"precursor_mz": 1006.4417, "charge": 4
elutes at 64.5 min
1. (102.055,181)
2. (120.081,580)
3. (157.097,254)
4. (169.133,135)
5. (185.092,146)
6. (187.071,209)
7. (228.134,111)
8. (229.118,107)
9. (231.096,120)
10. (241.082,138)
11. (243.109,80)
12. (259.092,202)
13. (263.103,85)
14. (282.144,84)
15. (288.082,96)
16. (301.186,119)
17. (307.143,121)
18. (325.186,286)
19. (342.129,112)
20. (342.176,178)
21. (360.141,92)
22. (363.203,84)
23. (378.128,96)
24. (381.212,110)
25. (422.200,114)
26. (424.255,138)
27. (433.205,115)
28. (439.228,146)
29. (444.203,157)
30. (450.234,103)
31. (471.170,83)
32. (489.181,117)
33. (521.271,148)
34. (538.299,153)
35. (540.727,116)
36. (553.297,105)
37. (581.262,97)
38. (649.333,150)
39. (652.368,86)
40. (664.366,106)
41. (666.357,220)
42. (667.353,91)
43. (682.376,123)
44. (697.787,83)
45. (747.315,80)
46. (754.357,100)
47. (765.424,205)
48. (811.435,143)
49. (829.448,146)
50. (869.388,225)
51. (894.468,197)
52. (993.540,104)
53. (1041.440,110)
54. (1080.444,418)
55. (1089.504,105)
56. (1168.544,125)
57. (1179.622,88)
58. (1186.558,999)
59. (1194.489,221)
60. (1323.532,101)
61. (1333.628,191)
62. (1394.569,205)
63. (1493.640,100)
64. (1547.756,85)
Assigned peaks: 307.143: y2 | 444.203: y3 | 581.262: y4 | 1080.444: y8 | 540.727: y8^2 | 1194.489: y9 | 1323.532: y10 | 1394.569: y11 | 697.787: y11^2 | 1493.640: y12 | 747.315: y12^2 | 157.097: b2 | 228.134: b3 | 342.176: b4 | 439.228: b5 | 538.299: b6 | 666.357: b7 | 765.424: b8 | 894.468: b9 | 993.540: b10 | 422.200: b5-NH3 | 521.271: b6-NH3 | 649.333: b7-NH3 | 187.071: int. GE | 229.118: int. VE | 231.096: int. ET | 241.082: int. EE-H2O | 243.109: int. QN | 259.092: int. EE | 263.103: int. FD | 288.082: int. DDG | 325.186: int. PVQ | 342.129: int. EET-H2O | 360.141: int. EET | 378.128: int. FDD | 424.255: int. PVQV | 433.205: int. VGEF | 489.181: int. EETE | 553.297: int. PVQVE | 652.368: int. PVQVEV | 102.055: immonium E | 120.081: immonium F
Best hit: VGANPVQVEVGEFDDGAEETEEEVVAENPC[+57.0215]QNHHC[+57.0215]K (firm)
Formula: C166H252N48O65S2 | Monoisotopic mass: 4021.7331 Da | Error: +1.2 ppm | Explained intensity: 65% | Bonds covered: 17 of 35 | Taxon: Homo sapiens | Neutral mass: 4021.738 Da | Stretches of unproven order: V1-G2, G11-V24, P29-N32, C35-K36

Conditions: Source species: Homo sapiens. The sample: strain: normal human dermal fibroblasts (primary); material: cell culture supernatant (secreted proteins); treatment: untreated control; method: label-free DDA, Q Exactive. Method used for fragmentation: HCD.